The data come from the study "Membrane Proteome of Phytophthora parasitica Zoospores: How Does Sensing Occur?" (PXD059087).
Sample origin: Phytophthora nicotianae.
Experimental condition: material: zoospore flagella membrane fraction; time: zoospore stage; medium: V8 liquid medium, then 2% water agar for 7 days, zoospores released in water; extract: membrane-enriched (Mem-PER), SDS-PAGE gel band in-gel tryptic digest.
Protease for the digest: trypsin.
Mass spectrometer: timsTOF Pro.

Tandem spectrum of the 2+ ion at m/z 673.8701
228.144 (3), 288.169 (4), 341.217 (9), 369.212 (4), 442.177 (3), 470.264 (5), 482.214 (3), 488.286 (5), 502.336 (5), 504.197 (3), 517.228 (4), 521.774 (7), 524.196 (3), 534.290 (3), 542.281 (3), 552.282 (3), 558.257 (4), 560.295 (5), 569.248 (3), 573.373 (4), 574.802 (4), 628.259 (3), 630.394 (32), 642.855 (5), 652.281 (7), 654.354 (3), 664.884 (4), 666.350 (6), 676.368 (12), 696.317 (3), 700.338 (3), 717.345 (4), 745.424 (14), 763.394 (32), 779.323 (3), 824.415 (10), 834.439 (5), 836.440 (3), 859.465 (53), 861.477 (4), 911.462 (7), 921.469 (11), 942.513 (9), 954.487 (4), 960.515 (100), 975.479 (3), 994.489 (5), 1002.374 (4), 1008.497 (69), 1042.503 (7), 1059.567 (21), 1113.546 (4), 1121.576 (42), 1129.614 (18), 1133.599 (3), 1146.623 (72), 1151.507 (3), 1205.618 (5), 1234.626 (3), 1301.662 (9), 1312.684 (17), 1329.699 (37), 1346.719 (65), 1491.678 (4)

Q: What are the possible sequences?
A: {"SISVTNDGATILR": "99%"}

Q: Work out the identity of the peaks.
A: {"y(4)": 502.336, "y(5)": 573.373, "y(6)": 630.394, "y(7)": 745.424, "y(8)": 859.465, "y(9)": 960.515, "y(11)": 1146.623, "b(7)": 717.345, "y(9)-H2O": 942.513, "b(4)-H2O": 369.212, "b(5)-H2O": 470.264, "b(11)-NH3": 1042.503}

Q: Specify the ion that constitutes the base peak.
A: For m/z 960.515, the assignment is y(9): the last 9 residues (TNDGATILR), charge 1+.

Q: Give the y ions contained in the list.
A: y4, y5, y6, y7, y8, y9 and y11.

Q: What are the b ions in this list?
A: b7.

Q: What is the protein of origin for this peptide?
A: CCT-beta (L915_03037, W2HFA9), residues 73 to 85 (shared; other genes: 3).